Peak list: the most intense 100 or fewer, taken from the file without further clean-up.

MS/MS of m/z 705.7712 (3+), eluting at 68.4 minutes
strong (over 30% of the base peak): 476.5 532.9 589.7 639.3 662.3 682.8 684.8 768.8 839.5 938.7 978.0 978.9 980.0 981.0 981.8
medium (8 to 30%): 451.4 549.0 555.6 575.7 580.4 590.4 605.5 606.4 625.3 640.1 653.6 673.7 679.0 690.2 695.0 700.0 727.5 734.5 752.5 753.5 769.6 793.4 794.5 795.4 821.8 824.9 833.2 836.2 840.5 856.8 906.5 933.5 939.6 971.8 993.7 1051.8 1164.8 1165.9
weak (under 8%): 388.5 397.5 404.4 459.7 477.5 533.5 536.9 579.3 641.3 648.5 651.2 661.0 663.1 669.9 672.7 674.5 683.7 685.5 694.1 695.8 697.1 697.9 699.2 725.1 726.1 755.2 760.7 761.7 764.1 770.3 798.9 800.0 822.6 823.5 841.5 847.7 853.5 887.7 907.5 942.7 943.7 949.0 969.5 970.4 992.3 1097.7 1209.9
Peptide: (tmtpro)-VK(tmtpro)DLIVSGDEK(tmtpro), probability 0.99
Mods: a TMTpro tag on the N-terminus, a TMTpro tag on K2 and a TMTpro tag on K11; Elemental formula: C76[13C]21H166N16[15N]6O28; Calculated mass: 2114.2769 Da; Precursor error: +7.0 ppm; Share of listed intensity explained: 40%; Protein: Gem-associated protein 5 (GEMIN5, Q8TEQ6); Observed mass: 2114.292 Da; Residues whose order the peaks leave open: K2-D3, G8-D9
Identified fragments: b1 (404.4); y1 (451.4); b3^2+ (476.5); b4^2+ (532.9); y2 (580.4); b5^2+ (589.7); b6^2+ (639.3); b7-H2O^2+ (673.7); b7^2+ (682.8); parent-H2O^3+ (700.0); y4 (752.5); y4 isotope (753.5); b9^2+ (768.8); b10^2+ (833.2); y5 (839.5); y5 isotope (840.5); y10^2+ (856.8); y6 (938.7); y6 isotope (939.6); y7 (1051.8); y8 (1164.8)

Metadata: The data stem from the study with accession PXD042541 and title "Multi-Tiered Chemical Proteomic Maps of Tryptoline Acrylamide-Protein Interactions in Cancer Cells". The biological source of the sample is Homo sapiens. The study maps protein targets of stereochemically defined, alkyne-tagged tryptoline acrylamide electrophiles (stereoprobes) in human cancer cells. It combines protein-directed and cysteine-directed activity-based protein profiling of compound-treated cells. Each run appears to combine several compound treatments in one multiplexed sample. Sample conditions: strain: Ramos; material: cells. The proteins were cleaved with trypsin. Fragmentation method: CID. Fragment m/z values are accurate only to about 0.5.